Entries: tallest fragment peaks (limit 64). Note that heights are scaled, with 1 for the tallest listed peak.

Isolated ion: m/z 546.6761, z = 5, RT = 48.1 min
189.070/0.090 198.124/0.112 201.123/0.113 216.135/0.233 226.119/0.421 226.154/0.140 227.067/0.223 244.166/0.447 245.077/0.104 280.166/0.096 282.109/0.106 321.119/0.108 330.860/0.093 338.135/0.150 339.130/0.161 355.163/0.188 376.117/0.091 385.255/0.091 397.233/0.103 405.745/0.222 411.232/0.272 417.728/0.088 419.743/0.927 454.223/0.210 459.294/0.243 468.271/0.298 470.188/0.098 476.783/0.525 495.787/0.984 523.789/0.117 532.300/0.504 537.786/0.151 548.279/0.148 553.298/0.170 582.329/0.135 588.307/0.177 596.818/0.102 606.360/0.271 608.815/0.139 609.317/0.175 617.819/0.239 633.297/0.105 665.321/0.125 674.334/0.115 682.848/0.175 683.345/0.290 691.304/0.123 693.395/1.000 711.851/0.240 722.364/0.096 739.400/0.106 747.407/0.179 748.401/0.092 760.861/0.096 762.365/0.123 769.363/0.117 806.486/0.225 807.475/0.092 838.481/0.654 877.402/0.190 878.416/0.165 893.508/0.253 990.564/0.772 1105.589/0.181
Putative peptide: KQKPQEVPQEN(deam)GMEDPSISFSKPK [very strong]
Error: +2.3 ppm; Backbone bonds with an ion: 17 of 23; From protein: Nucleolar protein 56 (NOP56, O00567); Species: Homo sapiens
Explained peaks: 244.166 y2+ | 459.294 y4+ | 606.360 y5+ | 693.395 y6+ | 806.486 y7+ | 893.508 y8+ | 990.564 y9+ | 495.787 y9++ | 330.860 y9+++ | 1105.589 y10+ | 553.298 y10++ | 617.819 y11++ | 683.345 y12++ | 711.851 y13++ | 769.363 y14++ | 385.255 b3+ | 739.400 b6+ | 838.481 b7+ | 419.743 b7++ | 280.166 b7+++ | 468.271 b8++ | 532.300 b9++ | 596.818 b10++ | 682.848 b12++ | 226.154 y2-H2O+ | 608.815 y11-H2O++ | 609.317 y11-NH3++ | 760.861 y14-NH3++ | 411.232 b7-NH3++ | 523.789 b9-NH3++ | 588.307 b10-NH3++ | 674.334 b12-NH3++ | 189.070 GM internal | 198.124 PQ-CO internal | 201.123 SI internal | 216.135 SK internal | 226.119 PQ internal | 227.067 EN(deam)-H2O internal | 245.077 EN(deam) internal | 355.163 PQE internal | 376.117 MED internal | 470.188 PQEN(deam) internal

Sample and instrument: Organism(s): Homo sapiens. Sample conditions: treatment: SP1 motif DNA; method: label-free; digestion: trypsin and LysC. Protein digestion was performed with trypsin. Precursor fragmentation: HCD.